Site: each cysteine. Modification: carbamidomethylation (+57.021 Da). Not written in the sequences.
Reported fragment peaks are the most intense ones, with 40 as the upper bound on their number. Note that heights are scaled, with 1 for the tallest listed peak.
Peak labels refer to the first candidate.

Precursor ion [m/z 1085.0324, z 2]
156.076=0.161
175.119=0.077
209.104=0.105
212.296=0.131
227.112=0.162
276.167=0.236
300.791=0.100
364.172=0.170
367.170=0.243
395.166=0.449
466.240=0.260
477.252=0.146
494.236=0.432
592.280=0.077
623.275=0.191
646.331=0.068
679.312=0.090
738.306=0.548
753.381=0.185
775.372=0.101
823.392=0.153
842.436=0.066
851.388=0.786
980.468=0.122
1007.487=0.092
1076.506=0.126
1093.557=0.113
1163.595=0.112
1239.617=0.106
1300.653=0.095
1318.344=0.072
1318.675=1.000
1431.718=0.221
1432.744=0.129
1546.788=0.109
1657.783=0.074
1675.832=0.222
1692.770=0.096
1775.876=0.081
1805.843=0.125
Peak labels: 156.076 y1 +H | 227.112 y2 +A | 364.172 y3 +H | 477.252 y4 +L | 592.280 y5 +D | 679.312 y6 +S | 980.468 y9 +STL | 1093.557 y10 +L | 1318.675 y13 +PGA | 1546.788 y15 +DL | 1675.832 y16 +E | 395.166 b4 | 494.236 b5 +V | 623.275 b6 +E | 738.306 b7 +D | 851.388 b8 +L | 1076.506 b11 +PGA | 1007.487 b20^2 | 209.104 y2-H2O | 1300.653 y13-H2O | 367.170 a4 | 466.240 a5 | 823.392 a8
Best hit: AADHVEDLPGALSTLSDLHAH 0.99
Monoisotopic mass: 2168.0498 Da
Mass error: +0.2 ppm
Intensity explained: 75%
Bond coverage: 13 of 20
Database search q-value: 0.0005
Residues the ladder does not order: A1-H4, P9-A11, S13-L15

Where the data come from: Derived from Rattus norvegicus. Experimental condition: strain: Sprague-Dawley; material: liver; treatment: disulfiram; dose: 100 mg/kg body weight; medium: standard diet; time: 12 weeks. Proteins were subjected to digestion with trypsin. Acquisition: HCD on Q Exactive.